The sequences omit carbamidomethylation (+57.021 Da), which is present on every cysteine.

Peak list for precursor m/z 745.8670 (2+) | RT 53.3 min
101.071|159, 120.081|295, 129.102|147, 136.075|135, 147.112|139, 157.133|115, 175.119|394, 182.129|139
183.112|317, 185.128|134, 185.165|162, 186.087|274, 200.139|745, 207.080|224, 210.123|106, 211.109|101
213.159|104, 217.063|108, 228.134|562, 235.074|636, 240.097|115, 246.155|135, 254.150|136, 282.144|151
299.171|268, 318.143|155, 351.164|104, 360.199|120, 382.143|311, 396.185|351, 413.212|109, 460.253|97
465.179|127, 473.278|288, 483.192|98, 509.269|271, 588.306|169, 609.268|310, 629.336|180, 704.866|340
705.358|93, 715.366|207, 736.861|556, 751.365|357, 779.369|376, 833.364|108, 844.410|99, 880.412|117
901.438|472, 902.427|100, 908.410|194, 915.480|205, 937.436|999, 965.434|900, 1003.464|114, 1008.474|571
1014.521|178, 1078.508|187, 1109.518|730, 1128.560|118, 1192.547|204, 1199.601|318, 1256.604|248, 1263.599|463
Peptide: QVANLGEGISM(+15.99)EAR
Conf.: 99%
Not ruled out: -
Modifications: oxidation on M11; Residues whose order the peaks leave open: Q1-V2, G8-I9, S10-E12
Peak identities: y9 965.434, a2 200.139, b2 228.134, parent-H2O(2+) 736.861, y9-CH4SO 901.438, y12 1263.599, y1 175.119, y7 779.369, b8-H2O 751.365, b4-NH3 396.185, y12-CH4SO 1199.601, y5 609.268, int AN 186.087, b5-NH3 509.269, b3 299.171, y7-CH4SO 715.366, y8 908.410, y10 1078.508, y10-CH4SO 1014.521, a1 101.071, b3-NH3 282.144, y2 246.155, y11-CH4SO 1128.560, b4 413.212, b2-H2O 210.123, b2-NH3 211.109, y8-CH4SO 844.410
Probable co-eluting peptide: M(+15.99)SFTAGEYDAQVR, charge 2, m/z 745.83; its peaks: b2 235.074, b3 382.143, y4 473.278, b4 483.192, y5 588.306, y7 880.412, y8 937.436, y9 1008.474, y10 1109.518

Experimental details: organism=Marchantia polymorpha. The sample: run type: fraction series; material: thallus with rhizoids; pooled conditions: Tak-1, Tak-2, Mpfer-1, Mpmri-1; extract: strong cation exchange fractionation; fraction: SCX fraction 5. Cleavage enzyme: trypsin. Mass spectrometer Q Exactive Plus, fragmentation HCD.